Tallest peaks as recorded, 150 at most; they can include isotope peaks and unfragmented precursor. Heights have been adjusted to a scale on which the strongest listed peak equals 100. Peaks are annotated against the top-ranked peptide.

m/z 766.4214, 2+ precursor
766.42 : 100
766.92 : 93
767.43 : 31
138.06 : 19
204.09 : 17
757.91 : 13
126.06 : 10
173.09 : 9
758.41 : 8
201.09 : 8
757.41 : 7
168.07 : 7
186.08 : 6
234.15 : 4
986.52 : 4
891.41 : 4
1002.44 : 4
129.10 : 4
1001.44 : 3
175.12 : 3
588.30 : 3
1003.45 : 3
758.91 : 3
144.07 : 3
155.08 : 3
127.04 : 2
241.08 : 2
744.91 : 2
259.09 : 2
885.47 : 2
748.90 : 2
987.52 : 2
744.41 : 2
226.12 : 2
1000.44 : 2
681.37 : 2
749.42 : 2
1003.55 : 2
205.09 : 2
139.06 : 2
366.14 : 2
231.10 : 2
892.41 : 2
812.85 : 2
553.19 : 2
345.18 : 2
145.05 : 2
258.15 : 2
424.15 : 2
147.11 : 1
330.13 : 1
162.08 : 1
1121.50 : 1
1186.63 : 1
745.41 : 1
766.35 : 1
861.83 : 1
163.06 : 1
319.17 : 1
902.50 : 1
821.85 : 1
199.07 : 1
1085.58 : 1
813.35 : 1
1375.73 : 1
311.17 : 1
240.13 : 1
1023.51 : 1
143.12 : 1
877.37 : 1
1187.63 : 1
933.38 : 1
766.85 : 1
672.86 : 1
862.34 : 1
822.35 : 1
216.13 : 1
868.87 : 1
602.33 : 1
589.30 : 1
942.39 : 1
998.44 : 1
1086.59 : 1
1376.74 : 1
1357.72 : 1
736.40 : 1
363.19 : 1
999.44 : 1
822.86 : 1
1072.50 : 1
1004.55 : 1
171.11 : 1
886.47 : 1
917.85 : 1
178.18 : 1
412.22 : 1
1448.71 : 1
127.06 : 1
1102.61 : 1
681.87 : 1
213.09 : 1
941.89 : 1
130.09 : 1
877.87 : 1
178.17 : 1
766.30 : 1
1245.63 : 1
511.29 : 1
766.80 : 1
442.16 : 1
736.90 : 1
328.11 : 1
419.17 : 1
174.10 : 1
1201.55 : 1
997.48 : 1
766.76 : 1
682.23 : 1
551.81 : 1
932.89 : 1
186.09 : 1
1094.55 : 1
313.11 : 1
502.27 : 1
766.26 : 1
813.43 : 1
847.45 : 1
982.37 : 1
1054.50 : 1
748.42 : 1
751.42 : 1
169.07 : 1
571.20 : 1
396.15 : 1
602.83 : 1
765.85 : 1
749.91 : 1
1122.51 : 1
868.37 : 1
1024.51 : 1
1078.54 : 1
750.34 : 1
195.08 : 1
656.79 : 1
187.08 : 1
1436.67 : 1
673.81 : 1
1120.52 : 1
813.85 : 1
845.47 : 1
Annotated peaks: y1+ +R (175.12), y3+ +GS (319.17), y8+ (845.47), y9+ +G (902.50), y10+ +T (1003.55), y10++ (502.27), y11+ +V (1102.61), y11++ (551.81), y12++ +T (602.33), y14++ +SA (681.37), b2+ +GL (171.11), b3+ +S (258.15), b15+ (1357.72), y9-NH3+ (885.47), y10-NH3+ (986.52), y11-NH3+ (1085.58), y12-NH3+ (1186.63), y14-NH3++ (672.86), b3-H2O+ (240.13), b4-H2O+ (311.17), b5-H2O+ (412.22), b6-H2O+ (511.29), a2+ (143.12), parent-H2O++ (757.41), parent-NH3++ (757.91), parent++ (766.42), y12++ M+1 (602.83), y14++ M+1 (681.87), parent-NH3++ M+1 (758.41), parent-NH3++ M+2 (758.91), y9-NH3+ M+1 (886.47), y10-NH3+ M+1 (987.52), y10+ M+1 (1004.55), y11-NH3+ M+1 (1086.59), y12-NH3+ M+1 (1187.63)
Likeliest peptide: GLSATVTGGQKGRGSR, 0.99
Formula: C61H110N24O22
Theoretical neutral mass: 1530.8227 Da
Intensity explained: 34%
Measured neutral mass: 1530.828 Da
Order taken from the database: G1-L2, G9-R13, G14-S15

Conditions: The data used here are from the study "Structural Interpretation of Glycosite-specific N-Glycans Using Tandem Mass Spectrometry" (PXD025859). The digesting enzyme was trypsin. Spectra from Orbitrap Fusion Lumos, fragmentation method HCD.